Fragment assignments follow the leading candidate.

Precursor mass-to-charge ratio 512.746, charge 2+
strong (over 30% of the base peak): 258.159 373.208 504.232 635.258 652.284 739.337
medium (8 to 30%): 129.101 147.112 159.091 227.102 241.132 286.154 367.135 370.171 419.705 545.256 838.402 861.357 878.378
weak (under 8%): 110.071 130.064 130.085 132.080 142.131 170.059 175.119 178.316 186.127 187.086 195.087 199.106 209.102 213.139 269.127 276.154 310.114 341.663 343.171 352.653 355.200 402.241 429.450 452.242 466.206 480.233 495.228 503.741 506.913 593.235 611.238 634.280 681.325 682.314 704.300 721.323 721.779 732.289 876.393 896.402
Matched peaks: y7 at 739.34, y3 at 373.21, b6 at 652.28, a2 at 258.16, p-17^2 at 504.23, y7^2 at 370.17, y1 at 147.11, internal-GHGD at 367.14, y8 at 838.40, imm. W at 159.09, b2 at 286.15, b8 at 878.38, y5 at 545.26, y8^2 at 419.71, internal-PE at 227.10, y1-18 at 129.10, y1-17 at 130.09, b4 at 480.23, y6 at 682.31, p-18^2 at 503.74, a4 at 452.24, internal-HGD at 310.11, internal-GH at 195.09, y2 at 276.15, b5^2 at 269.13, y7-18 at 721.32, b3 at 343.17, internal-PE-28 at 199.11, imm. H at 110.07, y3-18 at 355.20, y6^2 at 341.66
Interpretation: WVGHGDPEK
Confidence: 99%
Modifications: none
Monoisotopic mass: 1023.4774 Da
Order taken from the database: none

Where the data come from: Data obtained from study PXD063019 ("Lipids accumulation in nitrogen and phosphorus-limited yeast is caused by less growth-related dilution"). Species in the dataset: Yarrowia lipolytica and Rhodotorula toruloides. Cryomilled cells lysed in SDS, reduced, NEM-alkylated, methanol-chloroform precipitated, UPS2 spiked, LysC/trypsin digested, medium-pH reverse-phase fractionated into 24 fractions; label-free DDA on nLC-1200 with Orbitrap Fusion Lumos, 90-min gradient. The sample: strain: IFO0880; material: cells; method: label-free data-dependent acquisition, Orbitrap Fusion Lumos. The digestion used trypsin. Fragmentation was done with HCD.